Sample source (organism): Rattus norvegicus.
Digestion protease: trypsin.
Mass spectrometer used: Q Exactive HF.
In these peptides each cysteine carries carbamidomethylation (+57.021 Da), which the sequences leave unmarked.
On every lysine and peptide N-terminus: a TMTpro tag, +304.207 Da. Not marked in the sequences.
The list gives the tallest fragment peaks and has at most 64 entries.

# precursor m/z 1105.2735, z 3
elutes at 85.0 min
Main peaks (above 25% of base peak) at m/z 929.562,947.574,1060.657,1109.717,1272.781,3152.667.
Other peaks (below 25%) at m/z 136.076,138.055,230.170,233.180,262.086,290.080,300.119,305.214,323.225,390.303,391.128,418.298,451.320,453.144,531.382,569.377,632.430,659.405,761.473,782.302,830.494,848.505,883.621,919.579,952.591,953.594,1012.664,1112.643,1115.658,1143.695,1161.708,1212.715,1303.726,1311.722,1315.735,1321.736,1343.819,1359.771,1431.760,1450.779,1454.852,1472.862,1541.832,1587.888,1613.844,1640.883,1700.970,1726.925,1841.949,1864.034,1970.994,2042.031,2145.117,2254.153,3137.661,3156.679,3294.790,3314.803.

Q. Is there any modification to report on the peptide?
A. Negative.

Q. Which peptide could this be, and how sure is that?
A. LITESVITCEYLDEAYPEKK (0.99)

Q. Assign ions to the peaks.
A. Y immonium (136.076), internal-TC (262.086), internal-CE (290.080), whole tag (305.214), a1 (390.303), internal-TCE (391.128), b1 (418.298), y1 (451.320), internal-CEY (453.144), b2 (531.382), b3 (632.430), internal-PEK (659.405), b4 (761.473), b5-H2O (830.494), b5 (848.505), y2 (883.621), a6 (919.579), b6-H2O (929.562), b6 (947.574), y3 (1012.664), b7 (1060.657), y4 (1109.717), b8-H2O (1143.695), b8 (1161.708), y5 (1272.781), b9-H2O (1303.726), b9 (1321.736), y6 (1343.819), b10 (1450.779), y7-H2O (1454.852), y7 (1472.862), y8 (1587.888), b11 (1613.844), y9 (1700.970), b12 (1726.925), b13 (1841.949), y10 (1864.034), b14 (1970.994), b15 (2042.031), y13 (2254.153)

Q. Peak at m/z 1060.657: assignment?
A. mz=1060.657; ion=b7; description=the first 7 residues (LITESVI), charge 1+

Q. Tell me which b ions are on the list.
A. b1, b2, b3, b4, b5, b6, b7, b8, b9, b10, b11, b12, b13, b14 and b15.

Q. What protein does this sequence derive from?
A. Glutathione S-transferase omega-1 (Gsto1, Q9Z339), residues 82 to 101.